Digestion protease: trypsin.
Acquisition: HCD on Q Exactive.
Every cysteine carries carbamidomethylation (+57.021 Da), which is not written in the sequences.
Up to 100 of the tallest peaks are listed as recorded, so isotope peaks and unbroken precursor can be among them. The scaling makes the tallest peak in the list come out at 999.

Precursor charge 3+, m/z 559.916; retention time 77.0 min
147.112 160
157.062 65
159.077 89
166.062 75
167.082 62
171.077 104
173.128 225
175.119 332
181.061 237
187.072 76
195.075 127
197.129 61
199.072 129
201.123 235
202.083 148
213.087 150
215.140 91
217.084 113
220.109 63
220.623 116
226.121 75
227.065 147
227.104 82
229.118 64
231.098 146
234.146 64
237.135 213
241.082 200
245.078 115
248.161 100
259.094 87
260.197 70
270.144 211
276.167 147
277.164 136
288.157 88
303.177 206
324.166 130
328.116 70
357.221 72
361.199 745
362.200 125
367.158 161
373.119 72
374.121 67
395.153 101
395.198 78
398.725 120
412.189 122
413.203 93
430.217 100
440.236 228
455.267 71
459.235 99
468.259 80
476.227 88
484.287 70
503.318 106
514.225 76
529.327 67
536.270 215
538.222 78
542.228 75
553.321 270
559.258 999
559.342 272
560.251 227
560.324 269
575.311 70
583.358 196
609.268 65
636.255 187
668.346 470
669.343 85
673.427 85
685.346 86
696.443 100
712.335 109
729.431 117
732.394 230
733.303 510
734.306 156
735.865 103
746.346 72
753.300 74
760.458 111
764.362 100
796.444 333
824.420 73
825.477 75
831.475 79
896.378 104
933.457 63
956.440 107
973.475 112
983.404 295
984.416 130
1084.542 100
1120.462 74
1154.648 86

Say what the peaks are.
ion	m/z
y1	175.119
a2	231.098
b2-H2O	241.082
b2	259.094
internal VHS	324.166
b3-H2O	328.116
y2	361.199
y2 13C	362.200
y5^2	367.158
internal PCD	373.119
y3	476.227
y4	636.255
y5	733.303
y5 13C	734.306
b7-H2O	764.362
y6	896.378
y7	983.404
y8	1120.462

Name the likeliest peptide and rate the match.
EESIVHSYPCDWR, almost certain, 99%
Apparently also in the isolation window: IRVDVLENQAM[+15.9949]DTR/3 at m/z 559.29, with y2 276.167, b4 484.287, b5 583.358, y5 609.268, b6 696.443